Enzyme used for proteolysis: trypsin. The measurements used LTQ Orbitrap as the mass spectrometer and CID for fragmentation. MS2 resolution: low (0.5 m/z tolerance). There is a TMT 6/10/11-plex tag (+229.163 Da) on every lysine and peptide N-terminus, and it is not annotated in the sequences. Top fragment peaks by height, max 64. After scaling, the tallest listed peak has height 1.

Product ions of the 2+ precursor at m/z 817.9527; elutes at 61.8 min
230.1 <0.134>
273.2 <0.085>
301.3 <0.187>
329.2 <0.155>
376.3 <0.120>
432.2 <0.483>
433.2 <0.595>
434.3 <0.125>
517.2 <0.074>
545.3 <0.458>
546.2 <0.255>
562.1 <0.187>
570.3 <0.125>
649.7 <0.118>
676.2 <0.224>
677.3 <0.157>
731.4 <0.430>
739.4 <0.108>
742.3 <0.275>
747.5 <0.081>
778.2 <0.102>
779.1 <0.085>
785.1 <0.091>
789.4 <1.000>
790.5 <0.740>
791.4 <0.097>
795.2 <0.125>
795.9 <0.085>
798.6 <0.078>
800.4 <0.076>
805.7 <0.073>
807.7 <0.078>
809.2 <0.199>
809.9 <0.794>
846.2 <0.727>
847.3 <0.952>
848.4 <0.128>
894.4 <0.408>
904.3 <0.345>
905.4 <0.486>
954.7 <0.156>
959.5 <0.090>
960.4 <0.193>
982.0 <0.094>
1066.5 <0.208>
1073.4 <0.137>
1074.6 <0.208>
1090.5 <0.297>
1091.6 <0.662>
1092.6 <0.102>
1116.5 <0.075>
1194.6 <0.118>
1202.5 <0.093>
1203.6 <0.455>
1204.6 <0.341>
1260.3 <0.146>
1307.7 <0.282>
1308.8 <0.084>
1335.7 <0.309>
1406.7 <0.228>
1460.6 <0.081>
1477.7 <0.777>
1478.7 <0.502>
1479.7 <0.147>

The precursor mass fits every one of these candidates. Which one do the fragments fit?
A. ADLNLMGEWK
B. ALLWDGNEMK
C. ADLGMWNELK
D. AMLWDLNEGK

D, that is, AMLWDLNEGK.

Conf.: 99%
Ion assignments: y(5) 789.4 | prec-NH3^2 809.9 | b(5) 846.2 | y(2) 433.2 | b(2) 432.2 | b(3) 545.3 | y(8) 1203.6 | b(4) 731.4 | y(6) 904.3 | y(8) isotope 1204.6 | y(7) 1090.5 | y(4) 676.2 | prec-H2O^2 809.2 | b(1) 301.3 | y(3) 562.1 | b(7) 1073.4 | y(2) isotope 434.3 | y(1) 376.3 | b(8) 1202.5 | b(6) 959.5 | a(1) 273.2 | a(3) 517.2